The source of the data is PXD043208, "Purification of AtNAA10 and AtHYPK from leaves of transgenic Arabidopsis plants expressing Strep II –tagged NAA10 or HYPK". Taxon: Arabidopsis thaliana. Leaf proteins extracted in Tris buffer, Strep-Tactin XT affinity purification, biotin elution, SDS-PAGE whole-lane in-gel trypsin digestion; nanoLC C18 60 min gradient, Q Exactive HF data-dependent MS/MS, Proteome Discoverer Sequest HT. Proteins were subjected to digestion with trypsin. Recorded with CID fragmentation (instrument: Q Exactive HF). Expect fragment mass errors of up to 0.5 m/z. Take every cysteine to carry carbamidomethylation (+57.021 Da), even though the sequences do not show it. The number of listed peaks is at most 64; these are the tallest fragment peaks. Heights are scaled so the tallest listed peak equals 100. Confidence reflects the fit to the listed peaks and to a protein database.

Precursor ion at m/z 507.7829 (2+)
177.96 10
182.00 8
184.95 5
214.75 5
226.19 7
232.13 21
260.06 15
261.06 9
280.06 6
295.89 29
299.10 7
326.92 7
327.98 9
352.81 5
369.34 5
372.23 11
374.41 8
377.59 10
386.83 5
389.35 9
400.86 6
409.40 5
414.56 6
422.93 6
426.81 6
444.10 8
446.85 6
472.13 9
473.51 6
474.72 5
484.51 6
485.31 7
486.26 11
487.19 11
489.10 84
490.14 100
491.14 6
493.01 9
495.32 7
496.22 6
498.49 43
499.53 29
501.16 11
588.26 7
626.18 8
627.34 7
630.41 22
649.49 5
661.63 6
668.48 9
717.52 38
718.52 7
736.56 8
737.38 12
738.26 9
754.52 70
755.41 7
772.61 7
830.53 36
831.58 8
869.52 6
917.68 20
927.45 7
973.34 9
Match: PSISQLQNK (99%)
Mods: none
Monoisotopic mass: 1013.5506 Da
Precursor mass error: +0.7 ppm
Matched intensity: 32%
Backbone bonds with an ion: 6 of 8
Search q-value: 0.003
Peaks accounted for: 389.35 = y3, 630.41 = y5, 717.52 = y6, 830.53 = y7, 917.68 = y8, 754.52 = b7, 372.23 = y3-NH3, 495.32 = b5-H2O, 736.56 = b7-H2O, 498.49 = p-H2O++, 718.52 = y6 13C, 755.41 = b7 13C, 831.58 = y7 13C